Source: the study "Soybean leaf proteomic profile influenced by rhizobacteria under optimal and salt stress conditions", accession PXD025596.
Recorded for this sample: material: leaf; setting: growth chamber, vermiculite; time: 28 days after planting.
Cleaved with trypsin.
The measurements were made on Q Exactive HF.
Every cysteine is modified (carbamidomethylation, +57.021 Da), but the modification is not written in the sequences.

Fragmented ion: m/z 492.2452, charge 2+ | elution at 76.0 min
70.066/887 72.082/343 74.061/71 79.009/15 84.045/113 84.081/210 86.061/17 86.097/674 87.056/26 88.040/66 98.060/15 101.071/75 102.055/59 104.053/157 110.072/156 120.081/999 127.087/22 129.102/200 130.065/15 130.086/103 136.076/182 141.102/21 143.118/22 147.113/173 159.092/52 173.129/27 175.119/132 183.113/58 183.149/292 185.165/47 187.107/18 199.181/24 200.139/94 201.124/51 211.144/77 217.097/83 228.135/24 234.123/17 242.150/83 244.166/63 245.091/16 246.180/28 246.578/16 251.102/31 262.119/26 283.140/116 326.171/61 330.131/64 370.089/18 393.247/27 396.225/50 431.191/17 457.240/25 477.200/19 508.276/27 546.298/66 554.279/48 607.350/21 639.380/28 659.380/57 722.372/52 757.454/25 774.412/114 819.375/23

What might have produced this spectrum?
FNDVDFVK
Estimated confidence: firm, 99%

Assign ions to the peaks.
[(72.082, "imm V"), (84.081, "imm K-17"), (87.056, "imm N"), (88.040, "imm D"), (120.081, "imm F"), (129.102, "y1-18"), (130.086, "y1-17"), (147.113, "y1"), (234.123, "a2"), (245.091, "b2-17"), (246.180, "y2"), (262.119, "b2"), (330.131, "int DVD"), (393.247, "y3"), (477.200, "int DVDF"), (508.276, "y4"), (607.350, "y5"), (722.372, "y6"), (819.375, "b7-18")]